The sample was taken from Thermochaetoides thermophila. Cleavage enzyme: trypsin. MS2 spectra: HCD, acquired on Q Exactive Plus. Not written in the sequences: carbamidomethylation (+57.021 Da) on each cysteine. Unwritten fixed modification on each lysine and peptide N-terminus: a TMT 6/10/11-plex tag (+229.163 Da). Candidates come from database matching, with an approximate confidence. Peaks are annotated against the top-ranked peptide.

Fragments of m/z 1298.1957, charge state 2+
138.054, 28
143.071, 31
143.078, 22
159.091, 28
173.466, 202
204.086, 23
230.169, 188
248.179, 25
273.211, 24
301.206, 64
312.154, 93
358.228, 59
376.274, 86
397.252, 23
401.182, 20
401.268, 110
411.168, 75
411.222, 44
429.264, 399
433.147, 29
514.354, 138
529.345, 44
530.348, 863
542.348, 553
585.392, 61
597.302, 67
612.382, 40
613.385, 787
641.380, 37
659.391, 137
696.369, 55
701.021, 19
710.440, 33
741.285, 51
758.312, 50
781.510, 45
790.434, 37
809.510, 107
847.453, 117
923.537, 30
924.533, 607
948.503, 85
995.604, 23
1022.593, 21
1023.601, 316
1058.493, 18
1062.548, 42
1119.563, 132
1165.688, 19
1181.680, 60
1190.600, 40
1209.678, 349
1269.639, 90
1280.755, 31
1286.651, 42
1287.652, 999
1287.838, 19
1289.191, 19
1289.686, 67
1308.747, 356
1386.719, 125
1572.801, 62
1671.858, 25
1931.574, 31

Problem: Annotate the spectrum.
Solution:
* 376.274 = y1 +K
* 530.348 = y3 +PG
* 659.391 = y4 +E
* 790.434 = y5 +M
* 847.453 = y6 +G
* 948.503 = y7 +T
* 1062.548 = y8 +N
* 1119.563 = y9 +G
* 1190.600 = y10 +A
* 1287.652 = y11 +P
* 1386.719 = y12 +V
* 1572.801 = y13 +W
* 1671.858 = y14 +V
* 301.206 = b1 +A
* 358.228 = b2 +G
* 429.264 = b3 +A
* 542.348 = b4 +I
* 613.385 = b5 +A
* 710.440 = b6 +P
* 809.510 = b7 +V
* 924.533 = b8 +D
* 1023.601 = b9 +V
* 1209.678 = b10 +W
* 1308.747 = b11 +V
* 641.380 = y4-H2O
* 1269.639 = y11-H2O
* 273.211 = a1
* 401.268 = a3
* 514.354 = a4
* 585.392 = a5
* 781.510 = a7
* 995.604 = a9
* 1181.680 = a10
* 1280.755 = a11
* 1289.191 = p-H2O 2+
* 1289.686 = p-NH3 2+
* 312.154 = internal PVD
* 401.182 = internal DVW
* 411.222 = internal PVDV
* 597.302 = internal PVDVW
* 696.369 = internal PVDVWV
* 159.091 = immonium W
* 230.169 = whole tag

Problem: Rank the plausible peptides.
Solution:
1. AGAIAPVDVWVPAGNTGMEPGK [99%]

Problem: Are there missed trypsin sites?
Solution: Zero missed sites.

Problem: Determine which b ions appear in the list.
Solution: b1, b2, b3, b4, b5, b6, b7, b8, b9, b10 and b11.